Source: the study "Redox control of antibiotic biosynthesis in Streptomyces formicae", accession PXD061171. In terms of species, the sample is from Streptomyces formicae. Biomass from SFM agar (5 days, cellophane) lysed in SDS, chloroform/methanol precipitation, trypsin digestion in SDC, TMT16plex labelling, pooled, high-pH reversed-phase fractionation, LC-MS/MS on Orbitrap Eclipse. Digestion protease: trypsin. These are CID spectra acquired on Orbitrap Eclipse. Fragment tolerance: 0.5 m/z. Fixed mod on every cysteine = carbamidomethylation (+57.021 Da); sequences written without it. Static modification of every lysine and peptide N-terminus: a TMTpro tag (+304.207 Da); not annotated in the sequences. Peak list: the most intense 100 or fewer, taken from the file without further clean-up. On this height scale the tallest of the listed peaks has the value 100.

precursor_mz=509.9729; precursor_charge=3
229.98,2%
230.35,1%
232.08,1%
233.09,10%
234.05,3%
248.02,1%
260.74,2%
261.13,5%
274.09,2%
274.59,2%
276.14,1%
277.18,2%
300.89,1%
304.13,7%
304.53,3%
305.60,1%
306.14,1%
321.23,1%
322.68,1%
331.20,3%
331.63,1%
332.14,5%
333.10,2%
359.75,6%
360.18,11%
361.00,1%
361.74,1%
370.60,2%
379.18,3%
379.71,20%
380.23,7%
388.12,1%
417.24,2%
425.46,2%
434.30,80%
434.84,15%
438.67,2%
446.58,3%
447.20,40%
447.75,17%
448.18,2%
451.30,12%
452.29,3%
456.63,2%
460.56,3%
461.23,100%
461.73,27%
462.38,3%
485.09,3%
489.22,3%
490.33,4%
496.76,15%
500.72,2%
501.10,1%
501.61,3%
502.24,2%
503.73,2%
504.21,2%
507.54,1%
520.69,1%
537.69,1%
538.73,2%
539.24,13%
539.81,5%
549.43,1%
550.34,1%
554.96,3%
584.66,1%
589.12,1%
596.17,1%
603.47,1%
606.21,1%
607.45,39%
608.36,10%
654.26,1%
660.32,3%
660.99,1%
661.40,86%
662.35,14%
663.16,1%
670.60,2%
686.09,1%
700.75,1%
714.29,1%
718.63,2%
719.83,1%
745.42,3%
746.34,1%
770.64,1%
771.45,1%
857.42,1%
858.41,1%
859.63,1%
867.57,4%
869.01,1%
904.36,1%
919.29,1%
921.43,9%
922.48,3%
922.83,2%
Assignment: DLQPYVGK - probable, 90%
Elemental formula: C58[13C]14H116N12[15N]4O19
Matched intensity: 58%
Bonds covered: 5 of 7
Measured neutral mass: 1526.897 Da
Stretches of unproven order: L2-Q3, V6-G7
Ion assignments: 451.30 = y1, 607.45 = y3, 867.57 = y5, 434.30 = y5(2+), 554.96 = y7(2+), 661.40 = b3, 379.71 = b4(2+), 921.43 = b5, 461.23 = b5(2+), 539.24 = b7(2+), 490.33 = y2-H2O, 608.36 = y3 iso1, 662.35 = b3 iso1, 922.48 = b5 iso1